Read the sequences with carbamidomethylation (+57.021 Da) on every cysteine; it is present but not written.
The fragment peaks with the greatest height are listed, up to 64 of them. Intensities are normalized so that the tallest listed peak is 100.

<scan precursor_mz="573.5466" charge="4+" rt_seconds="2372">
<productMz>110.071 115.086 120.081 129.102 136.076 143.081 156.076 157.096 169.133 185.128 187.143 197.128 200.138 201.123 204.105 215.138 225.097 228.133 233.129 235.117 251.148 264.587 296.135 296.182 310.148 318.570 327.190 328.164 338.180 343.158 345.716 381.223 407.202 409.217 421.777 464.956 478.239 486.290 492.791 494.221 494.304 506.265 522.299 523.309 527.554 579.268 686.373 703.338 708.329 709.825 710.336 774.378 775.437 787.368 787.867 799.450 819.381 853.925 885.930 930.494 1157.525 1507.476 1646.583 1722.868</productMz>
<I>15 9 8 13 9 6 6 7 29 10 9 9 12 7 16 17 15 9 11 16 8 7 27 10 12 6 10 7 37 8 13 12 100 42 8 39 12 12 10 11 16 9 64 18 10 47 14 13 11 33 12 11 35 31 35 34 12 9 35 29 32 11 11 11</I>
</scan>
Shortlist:
1. LASHLPVGVM[+15.9949]LPHNTTEAPGPH	99%
PTMs: oxidation on M10; Intensity explained: 49%; Measured neutral mass: 2290.157 Da; Residues the ladder does not order: L1-A2, S3-H4, P6-V7, V9-L11, P12-T15, T16-E17, G20-P21
Assignments: 407.202: y4, 522.299: b5, 579.268: y11++, 409.217: b4, 338.180: int. SHL, 775.437: b8, 787.867: y15++ M+1, 1157.525: y11, 787.368: y15++, 296.135: int. ASH, 494.304: a5, 235.117: y2-H2O, 204.105: y4++, 110.071: immonium H, 310.148: y3, 381.223: a4, 478.239: y5, 708.329: y7, 185.128: b2, 156.076: y1

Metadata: Sample from Homo sapiens. Frag. method: HCD.